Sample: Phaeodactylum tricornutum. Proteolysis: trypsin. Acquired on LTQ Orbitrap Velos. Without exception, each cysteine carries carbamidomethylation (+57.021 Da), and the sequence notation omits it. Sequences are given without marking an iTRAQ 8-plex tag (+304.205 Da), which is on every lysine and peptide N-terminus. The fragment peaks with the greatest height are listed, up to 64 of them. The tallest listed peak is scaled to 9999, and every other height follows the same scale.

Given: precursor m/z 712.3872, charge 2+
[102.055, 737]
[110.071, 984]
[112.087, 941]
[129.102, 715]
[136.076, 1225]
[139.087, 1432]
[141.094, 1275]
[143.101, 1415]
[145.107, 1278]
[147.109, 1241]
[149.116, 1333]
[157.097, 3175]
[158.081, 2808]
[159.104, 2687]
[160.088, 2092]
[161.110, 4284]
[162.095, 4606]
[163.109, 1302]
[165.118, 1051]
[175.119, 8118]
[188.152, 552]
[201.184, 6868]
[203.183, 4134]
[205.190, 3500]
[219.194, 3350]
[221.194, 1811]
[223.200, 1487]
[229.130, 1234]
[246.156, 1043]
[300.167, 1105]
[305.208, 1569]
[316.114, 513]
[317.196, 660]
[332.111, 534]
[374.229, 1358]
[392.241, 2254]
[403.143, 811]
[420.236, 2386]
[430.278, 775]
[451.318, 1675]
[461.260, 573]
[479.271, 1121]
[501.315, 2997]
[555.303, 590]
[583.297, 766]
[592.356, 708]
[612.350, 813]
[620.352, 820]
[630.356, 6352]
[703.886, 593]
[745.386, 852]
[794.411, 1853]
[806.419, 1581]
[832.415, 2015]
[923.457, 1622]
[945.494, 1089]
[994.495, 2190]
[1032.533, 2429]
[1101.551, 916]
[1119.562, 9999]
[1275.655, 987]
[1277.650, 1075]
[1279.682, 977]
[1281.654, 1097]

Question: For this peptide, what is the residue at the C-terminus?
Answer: It is arginine (R).

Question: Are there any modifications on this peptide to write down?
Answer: Nope.

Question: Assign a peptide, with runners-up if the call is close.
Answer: SSLSDEALAAR
Conf.: confident, 99%

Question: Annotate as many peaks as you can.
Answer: {"175.12": "y1", "246.16": "y2", "317.20": "y3", "430.28": "y4", "501.32": "y5", "630.36": "y6", "745.39": "y7", "832.42": "y8", "945.49": "y9", "1032.53": "y10", "392.24": "b1", "479.27": "b2", "592.36": "b3", "794.41": "b5", "923.46": "b6", "994.50": "b7", "229.13": "y2-NH3", "300.17": "y3-NH3", "612.35": "y6-H2O", "461.26": "b2-H2O", "703.89": "precursor-NH3++", "316.11": "int(DEA)", "332.11": "int(SDE)", "403.14": "int(SDEA)", "102.06": "immonium E", "112.09": "immonium R-NH3"}

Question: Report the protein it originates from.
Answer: L-aspartate oxidase (PHATRDRAFT_30807, B7GCP4), residues 525 to 535.

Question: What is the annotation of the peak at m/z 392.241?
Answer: It is b1 at m/z 392.241: the first residue (S), charge 1+.